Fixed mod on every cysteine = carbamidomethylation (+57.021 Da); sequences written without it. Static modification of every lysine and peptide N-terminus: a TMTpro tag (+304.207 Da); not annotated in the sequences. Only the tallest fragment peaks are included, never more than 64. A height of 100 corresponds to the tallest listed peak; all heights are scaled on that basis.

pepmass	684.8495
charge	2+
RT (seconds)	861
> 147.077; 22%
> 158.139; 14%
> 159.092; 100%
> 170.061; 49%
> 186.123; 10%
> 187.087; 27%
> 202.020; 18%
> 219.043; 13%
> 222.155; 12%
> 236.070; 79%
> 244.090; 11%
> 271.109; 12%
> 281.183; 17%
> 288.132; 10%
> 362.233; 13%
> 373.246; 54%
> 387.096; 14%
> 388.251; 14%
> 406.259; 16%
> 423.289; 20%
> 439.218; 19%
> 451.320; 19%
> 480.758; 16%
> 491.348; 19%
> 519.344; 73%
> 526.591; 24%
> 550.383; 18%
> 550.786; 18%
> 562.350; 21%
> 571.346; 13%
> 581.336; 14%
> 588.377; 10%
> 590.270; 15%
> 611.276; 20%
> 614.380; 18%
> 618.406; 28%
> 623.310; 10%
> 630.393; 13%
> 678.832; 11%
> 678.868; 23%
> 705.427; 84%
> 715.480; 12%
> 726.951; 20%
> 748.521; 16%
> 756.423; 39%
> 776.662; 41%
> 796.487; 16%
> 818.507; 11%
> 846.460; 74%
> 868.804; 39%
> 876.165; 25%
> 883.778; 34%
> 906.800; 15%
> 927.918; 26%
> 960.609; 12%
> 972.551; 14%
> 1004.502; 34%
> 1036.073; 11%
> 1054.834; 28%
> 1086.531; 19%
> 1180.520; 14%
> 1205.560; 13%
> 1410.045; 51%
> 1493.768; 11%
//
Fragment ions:
ion	m/z
y(2)+ +CG	236.070
b(1)+ +T	406.259
b(2)+ +L	519.344
b(3)+ +W	705.427
b(4)+ +I	818.507
a(2)+	491.348
immonium W	159.092
Rank 1: TLWIWECG, 95%
Modifications: only the fixed ones
Theoretical neutral mass: 1367.6868 Da
Precursor error: -1.8 ppm
Share of listed intensity explained: 24%
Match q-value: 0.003
Species: Homo sapiens
Neutral mass: 1367.684 Da
Specificity: one end was not made by the enzyme
Order taken from the database: W5-E6, C7-G8

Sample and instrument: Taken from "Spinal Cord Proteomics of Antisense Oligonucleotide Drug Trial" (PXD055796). Species: Homo sapiens. Sample conditions: run type: fraction series; material: spinal cord tissue; extract: high-pH reversed-phase peptide fraction; fraction: 06. The digestion used trypsin. The measurements used Orbitrap Astral as the mass spectrometer and HCD for fragmentation.